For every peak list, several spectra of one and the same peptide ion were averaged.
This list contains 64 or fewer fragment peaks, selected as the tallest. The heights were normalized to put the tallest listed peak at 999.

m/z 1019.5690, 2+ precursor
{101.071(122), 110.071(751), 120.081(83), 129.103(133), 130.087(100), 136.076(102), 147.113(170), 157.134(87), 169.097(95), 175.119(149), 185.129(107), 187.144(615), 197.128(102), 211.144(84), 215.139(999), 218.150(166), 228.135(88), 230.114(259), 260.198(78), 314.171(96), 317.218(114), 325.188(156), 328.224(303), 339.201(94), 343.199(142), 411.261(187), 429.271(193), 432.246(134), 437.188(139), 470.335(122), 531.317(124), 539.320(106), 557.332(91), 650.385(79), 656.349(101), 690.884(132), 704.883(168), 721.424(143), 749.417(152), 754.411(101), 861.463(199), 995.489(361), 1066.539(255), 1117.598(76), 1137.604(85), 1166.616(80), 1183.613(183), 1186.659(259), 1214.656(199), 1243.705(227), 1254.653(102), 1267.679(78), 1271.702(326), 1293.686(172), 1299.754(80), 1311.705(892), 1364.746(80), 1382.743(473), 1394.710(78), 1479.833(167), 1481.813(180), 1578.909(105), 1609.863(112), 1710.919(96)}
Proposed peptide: TLLTQVAPPGVTAHVVDVAK + a sodium ion in place of a proton (+21.982 Da) (site open)
Conf.: 99%
Peak identities:
- imm. Q, 101.071
- imm. H, 110.071
- y1-H2O, 129.103
- y1-NH3, 130.087
- y1, 147.113
- int AP, 169.097
- a2, 187.144
- b2-H2O, 197.128
- b2, 215.139
- y2, 218.150
- int QV, 228.135
- int TQ, 230.114
- y3, 317.218
- int LTQ-H2O, 325.188
- b3, 328.224
- int LTQ, 343.199
- b4-H2O, 411.261
- b4, 429.271
- b5-H2O, 539.320
- b5, 557.332
- b17 2+, 861.463
- y11, 1117.598
- y12, 1214.656
- y13-H2O, 1293.686
- y13, 1311.705
- y14, 1382.743
- y15, 1481.813
- y16, 1609.863
- y17, 1710.919

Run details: Organism(s): Escherichia coli. Ion dissociation was performed by HCD.